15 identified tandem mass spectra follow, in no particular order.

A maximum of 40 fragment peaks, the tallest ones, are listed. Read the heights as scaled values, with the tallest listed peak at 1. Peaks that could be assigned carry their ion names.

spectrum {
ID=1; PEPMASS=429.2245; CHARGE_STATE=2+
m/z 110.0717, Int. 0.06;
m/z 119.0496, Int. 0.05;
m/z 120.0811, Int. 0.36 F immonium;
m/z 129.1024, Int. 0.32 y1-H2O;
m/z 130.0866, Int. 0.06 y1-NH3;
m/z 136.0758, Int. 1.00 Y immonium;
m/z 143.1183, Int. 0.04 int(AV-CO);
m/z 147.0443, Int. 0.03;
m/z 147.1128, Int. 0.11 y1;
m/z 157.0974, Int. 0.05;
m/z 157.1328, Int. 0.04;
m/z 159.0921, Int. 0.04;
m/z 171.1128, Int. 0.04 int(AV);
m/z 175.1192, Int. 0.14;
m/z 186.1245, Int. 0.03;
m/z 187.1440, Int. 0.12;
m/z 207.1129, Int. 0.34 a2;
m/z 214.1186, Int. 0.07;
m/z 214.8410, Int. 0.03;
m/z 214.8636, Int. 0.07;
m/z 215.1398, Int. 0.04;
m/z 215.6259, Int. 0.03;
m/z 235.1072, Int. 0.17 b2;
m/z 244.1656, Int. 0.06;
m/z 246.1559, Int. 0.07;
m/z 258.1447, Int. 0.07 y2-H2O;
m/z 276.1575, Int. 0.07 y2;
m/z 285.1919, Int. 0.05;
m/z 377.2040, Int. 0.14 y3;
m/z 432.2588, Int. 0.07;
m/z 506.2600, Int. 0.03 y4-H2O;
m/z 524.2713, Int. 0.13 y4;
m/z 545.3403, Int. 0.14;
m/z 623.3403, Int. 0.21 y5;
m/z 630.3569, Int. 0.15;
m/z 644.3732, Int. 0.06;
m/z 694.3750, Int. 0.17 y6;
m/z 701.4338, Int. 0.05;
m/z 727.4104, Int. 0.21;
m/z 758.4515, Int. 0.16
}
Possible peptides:
1. YAVFTEK (0.99)
Explained intensity: 64%
Neutral mass: 856.434 Da

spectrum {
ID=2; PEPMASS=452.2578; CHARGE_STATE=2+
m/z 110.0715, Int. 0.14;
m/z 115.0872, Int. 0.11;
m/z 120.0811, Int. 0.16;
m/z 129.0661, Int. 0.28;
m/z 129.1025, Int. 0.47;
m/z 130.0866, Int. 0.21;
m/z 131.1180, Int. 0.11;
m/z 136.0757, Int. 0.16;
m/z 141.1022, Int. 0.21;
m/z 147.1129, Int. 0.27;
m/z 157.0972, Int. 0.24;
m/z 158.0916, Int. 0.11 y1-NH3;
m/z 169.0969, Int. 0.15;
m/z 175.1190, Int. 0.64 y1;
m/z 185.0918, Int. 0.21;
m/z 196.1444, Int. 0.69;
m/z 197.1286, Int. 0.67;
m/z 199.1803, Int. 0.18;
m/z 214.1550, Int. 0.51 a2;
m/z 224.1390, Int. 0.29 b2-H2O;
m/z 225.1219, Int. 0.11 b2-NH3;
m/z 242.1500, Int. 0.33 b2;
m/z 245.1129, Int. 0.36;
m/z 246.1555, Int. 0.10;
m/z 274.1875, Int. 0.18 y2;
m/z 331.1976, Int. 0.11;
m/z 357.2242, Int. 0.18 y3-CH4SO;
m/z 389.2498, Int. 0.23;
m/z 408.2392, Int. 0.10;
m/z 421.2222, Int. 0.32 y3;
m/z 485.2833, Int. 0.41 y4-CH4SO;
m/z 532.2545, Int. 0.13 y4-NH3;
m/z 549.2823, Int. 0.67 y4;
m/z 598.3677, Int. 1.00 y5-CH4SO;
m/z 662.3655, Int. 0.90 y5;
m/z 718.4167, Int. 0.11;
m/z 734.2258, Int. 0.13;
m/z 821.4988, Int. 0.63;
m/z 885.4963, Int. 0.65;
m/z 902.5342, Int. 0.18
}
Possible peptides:
1. QILQM(ox)VR (0.99)
Explained intensity: 46%
Protein match: Vacuolar ATP synthase subunit E (LOC100841638, A0A0Q3GCU2)
Neutral mass: 902.501 Da

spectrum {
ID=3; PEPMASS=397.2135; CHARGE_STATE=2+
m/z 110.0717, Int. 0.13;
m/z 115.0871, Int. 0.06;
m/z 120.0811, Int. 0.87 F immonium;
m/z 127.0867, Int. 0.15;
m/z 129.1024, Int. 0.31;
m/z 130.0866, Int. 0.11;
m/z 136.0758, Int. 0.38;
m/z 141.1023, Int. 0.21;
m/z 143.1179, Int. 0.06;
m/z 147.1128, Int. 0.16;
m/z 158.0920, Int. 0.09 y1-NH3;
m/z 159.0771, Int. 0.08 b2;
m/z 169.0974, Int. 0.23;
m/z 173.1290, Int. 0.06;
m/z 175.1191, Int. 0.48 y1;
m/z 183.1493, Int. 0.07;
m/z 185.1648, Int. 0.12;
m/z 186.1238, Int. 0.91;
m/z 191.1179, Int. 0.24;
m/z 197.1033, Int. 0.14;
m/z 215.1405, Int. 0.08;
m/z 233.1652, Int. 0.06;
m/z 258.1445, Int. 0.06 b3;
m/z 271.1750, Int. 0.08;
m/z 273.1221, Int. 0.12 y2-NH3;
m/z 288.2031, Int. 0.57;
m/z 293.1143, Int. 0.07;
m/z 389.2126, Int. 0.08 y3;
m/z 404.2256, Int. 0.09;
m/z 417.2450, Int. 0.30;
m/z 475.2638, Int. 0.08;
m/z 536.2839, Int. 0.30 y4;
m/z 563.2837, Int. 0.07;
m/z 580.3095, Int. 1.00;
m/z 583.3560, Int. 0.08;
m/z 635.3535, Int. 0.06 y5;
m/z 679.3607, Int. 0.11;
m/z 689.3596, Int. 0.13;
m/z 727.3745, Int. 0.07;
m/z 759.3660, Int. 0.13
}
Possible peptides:
1. TGVFVDR (0.95)
Explained intensity: 25%
Protein match: Glyceraldehyde-3-phosphate dehydrogenase (LOC100846055, A0A0Q3GPX9)
Neutral mass: 792.412 Da
Specificity: one end was not made by the enzyme

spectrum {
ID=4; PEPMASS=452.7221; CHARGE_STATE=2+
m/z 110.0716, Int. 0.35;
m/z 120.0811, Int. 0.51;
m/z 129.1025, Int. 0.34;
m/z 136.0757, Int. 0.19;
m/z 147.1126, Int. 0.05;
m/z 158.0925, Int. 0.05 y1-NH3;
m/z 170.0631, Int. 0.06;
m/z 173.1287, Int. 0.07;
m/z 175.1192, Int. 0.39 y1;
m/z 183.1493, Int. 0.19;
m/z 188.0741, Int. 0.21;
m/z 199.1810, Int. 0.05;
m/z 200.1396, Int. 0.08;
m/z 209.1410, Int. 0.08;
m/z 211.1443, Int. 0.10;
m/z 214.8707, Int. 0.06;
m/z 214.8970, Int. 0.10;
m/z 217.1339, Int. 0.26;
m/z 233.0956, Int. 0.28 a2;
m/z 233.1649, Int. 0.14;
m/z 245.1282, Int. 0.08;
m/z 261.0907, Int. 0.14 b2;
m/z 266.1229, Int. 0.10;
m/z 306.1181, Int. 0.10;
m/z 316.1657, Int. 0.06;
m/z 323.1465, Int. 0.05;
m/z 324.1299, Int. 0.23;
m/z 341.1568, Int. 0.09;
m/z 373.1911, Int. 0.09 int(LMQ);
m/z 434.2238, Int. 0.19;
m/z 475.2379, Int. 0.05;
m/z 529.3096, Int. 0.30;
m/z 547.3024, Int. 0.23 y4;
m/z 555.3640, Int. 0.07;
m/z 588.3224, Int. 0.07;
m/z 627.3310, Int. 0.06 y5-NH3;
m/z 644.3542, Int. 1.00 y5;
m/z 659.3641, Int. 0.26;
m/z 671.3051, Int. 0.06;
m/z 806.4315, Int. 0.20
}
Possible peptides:
1. MEPLMQR (0.98)
Explained intensity: 32%
Protein match: Glucose-6-phosphate isomerase (LOC100828035, I1IQV5)
Neutral mass: 903.430 Da

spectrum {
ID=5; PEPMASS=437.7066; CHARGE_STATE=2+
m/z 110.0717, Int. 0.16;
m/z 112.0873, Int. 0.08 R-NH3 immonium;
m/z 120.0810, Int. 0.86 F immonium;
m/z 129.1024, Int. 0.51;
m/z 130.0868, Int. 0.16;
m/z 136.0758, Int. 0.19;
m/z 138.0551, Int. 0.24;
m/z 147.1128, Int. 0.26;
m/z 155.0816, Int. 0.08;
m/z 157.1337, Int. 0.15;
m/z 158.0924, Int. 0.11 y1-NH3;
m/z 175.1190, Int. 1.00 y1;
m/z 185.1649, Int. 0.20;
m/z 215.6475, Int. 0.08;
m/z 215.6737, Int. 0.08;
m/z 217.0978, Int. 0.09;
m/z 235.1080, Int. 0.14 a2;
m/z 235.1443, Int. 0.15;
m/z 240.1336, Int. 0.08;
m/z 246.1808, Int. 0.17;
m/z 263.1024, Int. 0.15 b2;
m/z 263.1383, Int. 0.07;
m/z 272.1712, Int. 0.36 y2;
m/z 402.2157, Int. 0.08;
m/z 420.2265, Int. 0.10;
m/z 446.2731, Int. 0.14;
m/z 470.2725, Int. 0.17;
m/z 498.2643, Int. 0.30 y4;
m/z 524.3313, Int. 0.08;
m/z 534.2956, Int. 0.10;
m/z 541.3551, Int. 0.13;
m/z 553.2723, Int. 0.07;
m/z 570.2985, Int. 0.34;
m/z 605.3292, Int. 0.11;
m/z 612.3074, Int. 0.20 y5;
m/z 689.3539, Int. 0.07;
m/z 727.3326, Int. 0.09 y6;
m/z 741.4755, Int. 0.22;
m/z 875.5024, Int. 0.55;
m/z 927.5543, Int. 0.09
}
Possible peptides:
1. FDNPEPR (0.98)
Explained intensity: 40%
Protein match: Lipoxygenase (LOC100832776, I1HYA9)
Neutral mass: 873.399 Da

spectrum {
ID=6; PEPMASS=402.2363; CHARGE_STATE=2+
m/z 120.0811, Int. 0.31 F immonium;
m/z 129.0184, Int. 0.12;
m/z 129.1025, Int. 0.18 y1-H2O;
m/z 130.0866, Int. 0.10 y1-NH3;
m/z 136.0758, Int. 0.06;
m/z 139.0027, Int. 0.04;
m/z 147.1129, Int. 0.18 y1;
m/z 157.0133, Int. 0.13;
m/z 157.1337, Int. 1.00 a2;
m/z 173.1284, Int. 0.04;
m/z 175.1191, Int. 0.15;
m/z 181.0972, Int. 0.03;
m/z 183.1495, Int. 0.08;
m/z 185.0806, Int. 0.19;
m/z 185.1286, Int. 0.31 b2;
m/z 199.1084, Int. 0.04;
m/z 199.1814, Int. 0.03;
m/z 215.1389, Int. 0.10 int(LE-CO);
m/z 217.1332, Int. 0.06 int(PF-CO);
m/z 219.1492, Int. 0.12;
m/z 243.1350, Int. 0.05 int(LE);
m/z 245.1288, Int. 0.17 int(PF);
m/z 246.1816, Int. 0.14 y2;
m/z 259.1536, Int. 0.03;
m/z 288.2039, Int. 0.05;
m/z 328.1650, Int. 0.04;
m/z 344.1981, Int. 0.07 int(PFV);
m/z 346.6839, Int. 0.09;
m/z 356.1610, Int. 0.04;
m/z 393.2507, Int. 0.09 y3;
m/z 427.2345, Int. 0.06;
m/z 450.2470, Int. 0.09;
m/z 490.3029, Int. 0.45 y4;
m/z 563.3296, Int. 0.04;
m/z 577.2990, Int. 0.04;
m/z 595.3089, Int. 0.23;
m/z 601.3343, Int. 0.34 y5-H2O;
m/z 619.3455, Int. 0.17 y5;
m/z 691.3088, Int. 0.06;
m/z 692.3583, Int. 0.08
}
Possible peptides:
1. ALEPFVK (0.95)
2. AIEFPVK (0.05)
More than one peptide fits the precursor and some of the fragments.
Explained intensity: 66%
Protein match: W2 domain-containing protein (LOC100829539, I1ILV8)
Neutral mass: 802.458 Da

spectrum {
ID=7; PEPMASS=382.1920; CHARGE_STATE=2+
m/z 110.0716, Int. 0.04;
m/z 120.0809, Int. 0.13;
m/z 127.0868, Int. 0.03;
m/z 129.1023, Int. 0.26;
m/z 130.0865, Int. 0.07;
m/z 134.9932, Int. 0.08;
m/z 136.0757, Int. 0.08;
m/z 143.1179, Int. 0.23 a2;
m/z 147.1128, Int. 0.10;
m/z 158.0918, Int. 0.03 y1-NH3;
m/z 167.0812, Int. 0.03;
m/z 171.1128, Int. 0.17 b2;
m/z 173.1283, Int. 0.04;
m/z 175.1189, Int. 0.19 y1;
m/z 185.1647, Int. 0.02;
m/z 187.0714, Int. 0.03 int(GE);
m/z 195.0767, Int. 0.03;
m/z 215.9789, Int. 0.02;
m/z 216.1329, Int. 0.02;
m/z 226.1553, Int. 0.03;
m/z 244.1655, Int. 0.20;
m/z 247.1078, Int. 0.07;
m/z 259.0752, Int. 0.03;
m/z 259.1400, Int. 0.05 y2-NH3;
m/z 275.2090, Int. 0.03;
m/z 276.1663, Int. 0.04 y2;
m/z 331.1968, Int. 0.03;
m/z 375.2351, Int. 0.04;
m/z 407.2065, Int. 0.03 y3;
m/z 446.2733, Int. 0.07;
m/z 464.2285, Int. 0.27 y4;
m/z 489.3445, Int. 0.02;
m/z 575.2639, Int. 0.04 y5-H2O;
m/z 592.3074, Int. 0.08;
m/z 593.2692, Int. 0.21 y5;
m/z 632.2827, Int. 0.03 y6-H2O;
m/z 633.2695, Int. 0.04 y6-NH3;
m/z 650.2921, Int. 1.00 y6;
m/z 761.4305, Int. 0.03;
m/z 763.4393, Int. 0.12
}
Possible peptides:
1. IGEGMTR (0.99)
Explained intensity: 58%
Neutral mass: 762.369 Da
Specificity: one end was not made by the enzyme

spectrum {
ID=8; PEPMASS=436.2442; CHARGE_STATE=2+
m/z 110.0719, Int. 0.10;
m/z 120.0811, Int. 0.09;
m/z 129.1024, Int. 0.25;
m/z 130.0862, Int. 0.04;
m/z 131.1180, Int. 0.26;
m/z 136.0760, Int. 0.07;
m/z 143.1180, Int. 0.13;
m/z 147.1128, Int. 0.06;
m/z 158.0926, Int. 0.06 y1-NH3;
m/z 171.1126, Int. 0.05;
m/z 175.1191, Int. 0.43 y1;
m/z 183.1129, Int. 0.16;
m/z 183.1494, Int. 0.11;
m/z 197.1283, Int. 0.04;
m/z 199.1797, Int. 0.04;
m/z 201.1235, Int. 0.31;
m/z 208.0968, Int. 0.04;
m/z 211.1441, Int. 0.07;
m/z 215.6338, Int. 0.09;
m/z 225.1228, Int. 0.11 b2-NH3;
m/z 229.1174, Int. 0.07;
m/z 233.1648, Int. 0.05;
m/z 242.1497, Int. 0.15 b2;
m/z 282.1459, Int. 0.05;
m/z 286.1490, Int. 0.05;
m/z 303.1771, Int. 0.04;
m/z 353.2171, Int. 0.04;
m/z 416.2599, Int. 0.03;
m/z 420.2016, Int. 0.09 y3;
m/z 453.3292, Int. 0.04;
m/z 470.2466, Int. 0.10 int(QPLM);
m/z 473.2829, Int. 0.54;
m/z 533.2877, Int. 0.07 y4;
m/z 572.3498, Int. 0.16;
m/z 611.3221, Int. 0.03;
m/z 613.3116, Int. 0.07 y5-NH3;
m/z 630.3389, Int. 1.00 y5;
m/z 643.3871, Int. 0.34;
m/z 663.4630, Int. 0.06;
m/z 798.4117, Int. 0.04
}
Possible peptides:
1. LQPLMNR (0.90)
Explained intensity: 37%
Protein match: NADP-dependent oxidoreductase domain-containing protein (LOC100829128, I1H3Z7)
Neutral mass: 870.474 Da

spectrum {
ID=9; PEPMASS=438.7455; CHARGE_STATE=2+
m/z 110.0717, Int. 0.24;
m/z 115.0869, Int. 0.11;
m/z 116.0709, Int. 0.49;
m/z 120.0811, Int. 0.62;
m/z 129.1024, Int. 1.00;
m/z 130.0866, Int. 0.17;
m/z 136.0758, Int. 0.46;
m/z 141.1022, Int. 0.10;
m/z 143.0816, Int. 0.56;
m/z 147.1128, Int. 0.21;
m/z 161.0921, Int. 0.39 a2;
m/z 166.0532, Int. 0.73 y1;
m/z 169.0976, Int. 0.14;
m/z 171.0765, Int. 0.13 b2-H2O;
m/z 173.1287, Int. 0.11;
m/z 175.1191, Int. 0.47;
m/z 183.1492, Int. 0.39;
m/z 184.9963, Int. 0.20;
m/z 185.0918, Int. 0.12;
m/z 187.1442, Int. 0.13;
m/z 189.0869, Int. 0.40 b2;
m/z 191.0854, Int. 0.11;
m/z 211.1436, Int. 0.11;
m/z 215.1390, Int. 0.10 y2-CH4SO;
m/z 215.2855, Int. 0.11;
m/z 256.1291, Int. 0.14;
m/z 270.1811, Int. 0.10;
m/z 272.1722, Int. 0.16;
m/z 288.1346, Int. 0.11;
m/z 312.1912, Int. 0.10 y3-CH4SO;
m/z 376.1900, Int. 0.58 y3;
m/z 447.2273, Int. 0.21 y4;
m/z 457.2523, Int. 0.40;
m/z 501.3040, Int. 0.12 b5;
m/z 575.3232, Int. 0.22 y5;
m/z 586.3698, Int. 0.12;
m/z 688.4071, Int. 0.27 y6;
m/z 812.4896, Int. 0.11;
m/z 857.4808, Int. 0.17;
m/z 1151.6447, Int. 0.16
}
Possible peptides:
1. STIKAPLM(ox) (0.99)
Explained intensity: 31%
Protein match: Uncharacterized protein (LOC100827723, I1IQE0)
Neutral mass: 875.476 Da
Specificity: one end was not made by the enzyme

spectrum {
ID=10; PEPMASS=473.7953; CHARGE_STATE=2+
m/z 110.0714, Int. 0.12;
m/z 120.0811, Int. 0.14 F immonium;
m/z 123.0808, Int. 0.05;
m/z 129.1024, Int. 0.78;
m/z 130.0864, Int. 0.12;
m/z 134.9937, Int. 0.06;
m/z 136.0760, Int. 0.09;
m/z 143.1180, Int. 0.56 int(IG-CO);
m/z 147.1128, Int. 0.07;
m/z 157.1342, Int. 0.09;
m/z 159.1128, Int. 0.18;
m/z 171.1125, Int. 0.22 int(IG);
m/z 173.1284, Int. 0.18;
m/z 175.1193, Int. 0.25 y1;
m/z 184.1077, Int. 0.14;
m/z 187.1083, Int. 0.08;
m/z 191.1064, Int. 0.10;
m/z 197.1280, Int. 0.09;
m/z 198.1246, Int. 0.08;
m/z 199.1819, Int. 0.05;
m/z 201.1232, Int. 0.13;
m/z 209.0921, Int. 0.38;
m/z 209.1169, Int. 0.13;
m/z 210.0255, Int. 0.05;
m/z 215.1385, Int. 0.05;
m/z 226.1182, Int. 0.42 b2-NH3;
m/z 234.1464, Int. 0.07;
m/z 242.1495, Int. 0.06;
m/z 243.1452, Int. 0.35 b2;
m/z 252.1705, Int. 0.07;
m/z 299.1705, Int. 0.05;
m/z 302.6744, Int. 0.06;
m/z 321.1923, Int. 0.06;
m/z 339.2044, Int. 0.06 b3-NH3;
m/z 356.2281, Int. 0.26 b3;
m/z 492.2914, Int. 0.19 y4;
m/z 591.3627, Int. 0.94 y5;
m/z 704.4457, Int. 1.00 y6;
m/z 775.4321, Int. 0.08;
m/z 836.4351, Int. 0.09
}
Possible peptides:
1. NKIVFIGR (0.95)
Explained intensity: 55%
Neutral mass: 945.576 Da
Specificity: one end was not made by the enzyme

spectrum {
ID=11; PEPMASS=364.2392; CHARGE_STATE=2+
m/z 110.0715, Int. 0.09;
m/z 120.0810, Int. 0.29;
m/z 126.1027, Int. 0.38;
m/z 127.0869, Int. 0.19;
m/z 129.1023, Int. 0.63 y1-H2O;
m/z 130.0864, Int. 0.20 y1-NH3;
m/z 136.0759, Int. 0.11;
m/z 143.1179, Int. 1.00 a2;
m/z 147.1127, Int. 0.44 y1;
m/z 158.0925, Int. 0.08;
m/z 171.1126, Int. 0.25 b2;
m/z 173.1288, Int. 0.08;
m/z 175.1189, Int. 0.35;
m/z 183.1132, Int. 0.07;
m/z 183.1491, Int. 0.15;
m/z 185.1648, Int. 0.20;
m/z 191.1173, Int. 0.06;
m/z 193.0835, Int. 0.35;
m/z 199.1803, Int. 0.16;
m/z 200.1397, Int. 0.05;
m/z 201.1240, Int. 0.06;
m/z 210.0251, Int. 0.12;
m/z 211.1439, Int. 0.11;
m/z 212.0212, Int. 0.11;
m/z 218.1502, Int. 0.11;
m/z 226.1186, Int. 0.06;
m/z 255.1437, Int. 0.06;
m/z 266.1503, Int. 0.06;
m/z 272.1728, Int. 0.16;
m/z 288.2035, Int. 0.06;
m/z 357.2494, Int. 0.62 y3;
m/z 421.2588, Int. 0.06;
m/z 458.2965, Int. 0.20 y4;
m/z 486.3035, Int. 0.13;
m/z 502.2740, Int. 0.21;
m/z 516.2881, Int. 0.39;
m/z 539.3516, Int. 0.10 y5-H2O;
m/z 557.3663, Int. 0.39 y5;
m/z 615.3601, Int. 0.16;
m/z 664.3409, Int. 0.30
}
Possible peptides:
1. AVVTPIK (0.95)
Explained intensity: 44%
Protein match: Aldehyde dehydrogenase domain-containing protein (LOC100833155, I1GZ41)
Neutral mass: 726.464 Da

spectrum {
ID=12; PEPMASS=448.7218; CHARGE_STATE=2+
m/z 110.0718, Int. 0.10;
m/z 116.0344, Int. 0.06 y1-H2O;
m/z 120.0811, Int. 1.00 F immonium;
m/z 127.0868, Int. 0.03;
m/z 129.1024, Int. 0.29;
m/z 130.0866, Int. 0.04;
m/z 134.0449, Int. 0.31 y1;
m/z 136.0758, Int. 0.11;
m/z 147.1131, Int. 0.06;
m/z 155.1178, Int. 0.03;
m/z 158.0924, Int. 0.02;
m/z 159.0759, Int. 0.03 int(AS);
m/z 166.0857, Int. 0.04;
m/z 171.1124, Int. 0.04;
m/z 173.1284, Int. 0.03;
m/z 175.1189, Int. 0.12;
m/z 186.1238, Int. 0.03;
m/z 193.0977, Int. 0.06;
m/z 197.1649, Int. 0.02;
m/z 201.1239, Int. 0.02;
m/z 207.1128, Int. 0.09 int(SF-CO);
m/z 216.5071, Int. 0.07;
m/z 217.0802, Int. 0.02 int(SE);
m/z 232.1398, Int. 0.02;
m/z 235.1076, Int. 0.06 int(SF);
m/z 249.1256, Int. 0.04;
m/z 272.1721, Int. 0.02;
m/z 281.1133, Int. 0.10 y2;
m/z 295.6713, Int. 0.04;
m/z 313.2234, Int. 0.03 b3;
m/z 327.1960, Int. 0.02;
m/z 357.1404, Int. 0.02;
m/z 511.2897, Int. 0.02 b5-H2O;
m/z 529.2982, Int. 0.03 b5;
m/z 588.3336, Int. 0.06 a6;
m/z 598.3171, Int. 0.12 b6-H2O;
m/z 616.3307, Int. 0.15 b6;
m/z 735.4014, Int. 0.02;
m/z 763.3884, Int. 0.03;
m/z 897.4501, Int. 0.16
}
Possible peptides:
1. KIASESFD (0.98)
Explained intensity: 58%
Protein match: Uncharacterized protein (LOC100827723, I1IQE0)
Neutral mass: 895.429 Da
Specificity: one end was not made by the enzyme

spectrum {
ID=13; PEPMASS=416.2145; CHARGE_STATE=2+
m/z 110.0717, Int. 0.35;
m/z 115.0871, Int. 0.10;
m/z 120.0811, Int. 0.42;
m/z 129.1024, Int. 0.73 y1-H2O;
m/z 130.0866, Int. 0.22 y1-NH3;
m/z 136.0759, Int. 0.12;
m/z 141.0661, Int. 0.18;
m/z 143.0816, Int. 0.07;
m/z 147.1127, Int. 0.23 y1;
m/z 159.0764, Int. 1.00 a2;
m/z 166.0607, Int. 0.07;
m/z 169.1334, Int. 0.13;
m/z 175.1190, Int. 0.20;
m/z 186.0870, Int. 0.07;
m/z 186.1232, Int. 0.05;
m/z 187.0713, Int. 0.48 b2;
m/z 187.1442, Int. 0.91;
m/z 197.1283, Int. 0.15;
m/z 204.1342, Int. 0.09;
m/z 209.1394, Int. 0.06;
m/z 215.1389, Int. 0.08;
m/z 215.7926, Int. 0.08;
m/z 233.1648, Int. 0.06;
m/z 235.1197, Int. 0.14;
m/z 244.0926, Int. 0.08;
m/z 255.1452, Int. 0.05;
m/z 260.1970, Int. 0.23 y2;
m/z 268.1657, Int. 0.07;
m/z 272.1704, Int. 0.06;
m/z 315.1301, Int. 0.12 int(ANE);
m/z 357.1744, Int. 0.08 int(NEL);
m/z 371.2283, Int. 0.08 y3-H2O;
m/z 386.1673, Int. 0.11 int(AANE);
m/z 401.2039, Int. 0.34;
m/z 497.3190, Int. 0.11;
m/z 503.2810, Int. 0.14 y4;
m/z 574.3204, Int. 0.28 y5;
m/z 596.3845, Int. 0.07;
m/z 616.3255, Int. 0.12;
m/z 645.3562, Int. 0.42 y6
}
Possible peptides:
1. DAAANELK (0.99)
Explained intensity: 49%
Protein match: Glyceraldehyde-3-phosphate dehydrogenase (LOC100846055, A0A0Q3GPX9)
Neutral mass: 830.414 Da

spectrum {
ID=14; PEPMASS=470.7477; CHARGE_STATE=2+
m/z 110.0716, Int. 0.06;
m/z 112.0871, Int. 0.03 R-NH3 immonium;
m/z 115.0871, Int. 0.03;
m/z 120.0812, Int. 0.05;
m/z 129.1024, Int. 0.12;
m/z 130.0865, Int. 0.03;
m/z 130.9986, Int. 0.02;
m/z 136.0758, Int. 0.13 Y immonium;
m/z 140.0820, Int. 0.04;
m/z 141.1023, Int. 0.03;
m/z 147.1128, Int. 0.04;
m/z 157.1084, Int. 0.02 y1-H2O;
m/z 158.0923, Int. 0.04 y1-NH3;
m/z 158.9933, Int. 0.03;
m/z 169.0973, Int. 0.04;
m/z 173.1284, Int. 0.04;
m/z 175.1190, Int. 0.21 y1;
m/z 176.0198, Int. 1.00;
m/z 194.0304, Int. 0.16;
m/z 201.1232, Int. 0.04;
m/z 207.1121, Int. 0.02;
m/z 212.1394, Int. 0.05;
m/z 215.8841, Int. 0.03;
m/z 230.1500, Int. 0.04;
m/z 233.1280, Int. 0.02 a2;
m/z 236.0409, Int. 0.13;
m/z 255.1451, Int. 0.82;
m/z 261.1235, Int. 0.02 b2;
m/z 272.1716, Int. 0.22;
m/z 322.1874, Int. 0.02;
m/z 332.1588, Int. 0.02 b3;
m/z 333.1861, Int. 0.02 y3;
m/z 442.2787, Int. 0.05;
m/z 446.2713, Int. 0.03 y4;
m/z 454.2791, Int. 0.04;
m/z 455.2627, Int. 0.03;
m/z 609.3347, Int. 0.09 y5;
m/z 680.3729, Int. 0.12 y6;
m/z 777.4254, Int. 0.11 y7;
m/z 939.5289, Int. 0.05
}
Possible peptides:
1. YPAYLASR (0.99)
Explained intensity: 21%
Protein match: V-type proton ATPase catalytic subunit A (LOC100842214, I1GVU2)
Neutral mass: 939.481 Da
Specificity: one end was not made by the enzyme

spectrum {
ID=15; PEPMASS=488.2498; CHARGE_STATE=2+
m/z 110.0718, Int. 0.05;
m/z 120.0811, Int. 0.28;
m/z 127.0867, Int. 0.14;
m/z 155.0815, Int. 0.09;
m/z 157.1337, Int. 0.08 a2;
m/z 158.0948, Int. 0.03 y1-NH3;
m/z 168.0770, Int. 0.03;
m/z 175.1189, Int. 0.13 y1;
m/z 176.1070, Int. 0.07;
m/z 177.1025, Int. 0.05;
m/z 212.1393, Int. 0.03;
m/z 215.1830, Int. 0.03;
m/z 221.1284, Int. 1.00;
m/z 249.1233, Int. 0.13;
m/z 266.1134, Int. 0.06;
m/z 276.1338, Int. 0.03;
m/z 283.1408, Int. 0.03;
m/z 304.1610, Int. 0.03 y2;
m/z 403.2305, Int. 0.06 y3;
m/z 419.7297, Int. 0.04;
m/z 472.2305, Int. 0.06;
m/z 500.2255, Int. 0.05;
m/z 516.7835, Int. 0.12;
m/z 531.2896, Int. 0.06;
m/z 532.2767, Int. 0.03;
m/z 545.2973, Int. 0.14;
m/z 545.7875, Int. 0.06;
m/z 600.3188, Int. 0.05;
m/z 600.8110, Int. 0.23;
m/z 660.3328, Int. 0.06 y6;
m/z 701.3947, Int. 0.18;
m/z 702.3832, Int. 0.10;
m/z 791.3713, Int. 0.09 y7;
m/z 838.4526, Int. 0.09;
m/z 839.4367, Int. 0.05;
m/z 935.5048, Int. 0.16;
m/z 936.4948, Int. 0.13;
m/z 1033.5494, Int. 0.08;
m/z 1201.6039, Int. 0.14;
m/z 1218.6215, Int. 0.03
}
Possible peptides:
1. ALMDAAVER (0.90)
Explained intensity: 11%
Protein match: Carbonic anhydrase (LOC100834303, A0A0Q3ISW1)
Neutral mass: 974.485 Da
Specificity: one end was not made by the enzyme

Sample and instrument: Sampled organism(s): Brachypodium distachyon. Sample conditions: material: leaf; health: healthy; extract: co-immunoprecipitation eluate, in-gel trypsin digest. Proteolysis: trypsin. Tandem mass spectra were obtained on Q Exactive HF. Fragments with a clear isotope pattern were recalculated as singly charged ions.